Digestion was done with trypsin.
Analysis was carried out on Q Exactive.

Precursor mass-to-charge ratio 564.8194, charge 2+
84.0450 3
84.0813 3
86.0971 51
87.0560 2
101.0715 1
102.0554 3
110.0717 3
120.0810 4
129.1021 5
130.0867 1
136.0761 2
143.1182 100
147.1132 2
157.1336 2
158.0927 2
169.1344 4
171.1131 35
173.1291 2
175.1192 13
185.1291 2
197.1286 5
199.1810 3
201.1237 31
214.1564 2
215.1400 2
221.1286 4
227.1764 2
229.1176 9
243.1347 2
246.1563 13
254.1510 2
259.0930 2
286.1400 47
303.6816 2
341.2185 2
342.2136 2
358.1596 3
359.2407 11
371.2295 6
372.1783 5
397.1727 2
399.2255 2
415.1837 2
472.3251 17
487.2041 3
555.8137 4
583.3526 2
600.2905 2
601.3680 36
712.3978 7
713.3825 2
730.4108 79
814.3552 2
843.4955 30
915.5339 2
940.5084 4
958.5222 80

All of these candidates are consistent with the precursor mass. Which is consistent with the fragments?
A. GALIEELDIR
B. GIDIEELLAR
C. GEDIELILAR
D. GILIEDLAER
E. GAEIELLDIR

(B)
Tally of matched b and y ions: 1 for A, 11 for B, 5 for C, 3 for D and 1 for E.

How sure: 99%
Assigned peaks:
175.12 → y1+
246.16 → y2+
359.24 → y3+
472.33 → y4+
601.37 → y5+
730.41 → y6+
843.50 → y7+
958.52 → y8+
171.11 → b2+
286.14 → b3+
399.23 → b4+
158.09 → y1-NH3+
342.21 → y3-NH3+
583.35 → y5-H2O+
712.40 → y6-H2O+
713.38 → y6-NH3+
940.51 → y8-H2O+
143.12 → a2+
371.23 → a4+
555.81 → prec-H2O++
157.13 → int LA-CO
185.13 → int LA
199.18 → int LL-CO
201.12 → int ID-CO
215.14 → int IE-CO
227.18 → int LL
229.12 → int ID
243.13 → int IE
259.09 → int EE
358.16 → int DIE
372.18 → int IEE
487.20 → int DIEE
84.05 → imm E-H2O
86.10 → imm L/I
102.06 → imm E